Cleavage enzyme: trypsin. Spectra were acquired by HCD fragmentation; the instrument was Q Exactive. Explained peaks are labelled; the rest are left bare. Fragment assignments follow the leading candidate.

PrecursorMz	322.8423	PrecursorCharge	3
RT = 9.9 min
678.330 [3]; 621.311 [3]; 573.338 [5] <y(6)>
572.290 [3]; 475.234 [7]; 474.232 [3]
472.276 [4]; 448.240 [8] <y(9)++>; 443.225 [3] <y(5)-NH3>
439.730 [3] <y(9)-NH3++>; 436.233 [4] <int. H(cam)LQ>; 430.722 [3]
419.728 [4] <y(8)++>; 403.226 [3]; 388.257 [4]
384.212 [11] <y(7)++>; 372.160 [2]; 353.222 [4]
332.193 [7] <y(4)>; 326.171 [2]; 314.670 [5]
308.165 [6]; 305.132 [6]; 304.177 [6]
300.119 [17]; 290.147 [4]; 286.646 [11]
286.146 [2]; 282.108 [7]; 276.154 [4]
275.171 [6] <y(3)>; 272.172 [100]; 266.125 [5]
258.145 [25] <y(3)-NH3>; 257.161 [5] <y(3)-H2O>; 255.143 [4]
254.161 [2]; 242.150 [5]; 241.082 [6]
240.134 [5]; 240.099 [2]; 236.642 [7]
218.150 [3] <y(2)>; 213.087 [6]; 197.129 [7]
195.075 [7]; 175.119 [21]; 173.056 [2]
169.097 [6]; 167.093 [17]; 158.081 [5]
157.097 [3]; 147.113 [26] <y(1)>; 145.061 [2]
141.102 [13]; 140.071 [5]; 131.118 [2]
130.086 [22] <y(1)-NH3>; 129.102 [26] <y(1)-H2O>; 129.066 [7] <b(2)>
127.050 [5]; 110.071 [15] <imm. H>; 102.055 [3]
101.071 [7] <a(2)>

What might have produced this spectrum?
#1 AGAH(cam)LQGGAK (0.85)

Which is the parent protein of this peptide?
Glyceraldehyde-3-phosphate dehydrogenase (GAPDH, P04406, Homo sapiens), residues 108 to 117.

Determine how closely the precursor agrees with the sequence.
m/z (calc) = 322.8420; error = +0.8 ppm.

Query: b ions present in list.
b2.